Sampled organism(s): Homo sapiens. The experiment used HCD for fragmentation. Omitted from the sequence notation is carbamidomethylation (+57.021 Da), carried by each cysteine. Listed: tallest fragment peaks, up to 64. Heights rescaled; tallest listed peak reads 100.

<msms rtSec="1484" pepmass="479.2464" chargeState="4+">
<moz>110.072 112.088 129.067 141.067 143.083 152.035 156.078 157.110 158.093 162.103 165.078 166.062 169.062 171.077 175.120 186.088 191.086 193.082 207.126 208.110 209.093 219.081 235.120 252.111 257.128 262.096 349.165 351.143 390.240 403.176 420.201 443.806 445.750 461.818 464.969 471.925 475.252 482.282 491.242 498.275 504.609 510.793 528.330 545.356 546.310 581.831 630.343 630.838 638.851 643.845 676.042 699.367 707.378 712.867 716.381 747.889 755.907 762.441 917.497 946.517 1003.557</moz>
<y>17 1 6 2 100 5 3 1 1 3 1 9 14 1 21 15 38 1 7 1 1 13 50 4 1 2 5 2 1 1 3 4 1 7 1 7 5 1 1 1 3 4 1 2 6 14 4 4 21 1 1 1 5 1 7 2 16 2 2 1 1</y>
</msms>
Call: SMGQPHNAAGPSPHTLRR (99%)
Modifications: none | Molecular formula: C79H128N30O24S | Calculated mass: 1912.9438 Da | Cleavages seen: 11 of 17 | Source protein: Rho GTPase-activating protein 17 (ARHGAP17, Q68EM7) | Species: Homo sapiens | Precursor neutral mass: 1912.956 Da
Matched peaks: 175.120 is y1; 545.356 is y4; 390.240 is y6++; 482.282 is y8++; 510.793 is y9++; 546.310 is y10++; 581.831 is y11++; 638.851 is y12++; 707.378 is y13++; 471.925 is y13+++; 755.907 is y14++; 219.081 is b2; 157.110 is y1-H2O; 158.093 is y1-NH3; 528.330 is y4-NH3; 762.441 is y6-NH3; 1003.557 is y9-NH3; 630.343 is y12-NH3++; 403.176 is b8-H2O++; 191.086 is a2; 257.128 is int(NAA); 349.165 is int(PHN); 420.201 is int(GQPH); 491.242 is int(PHNAA); 110.072 is immonium H; 112.088 is immonium R-NH3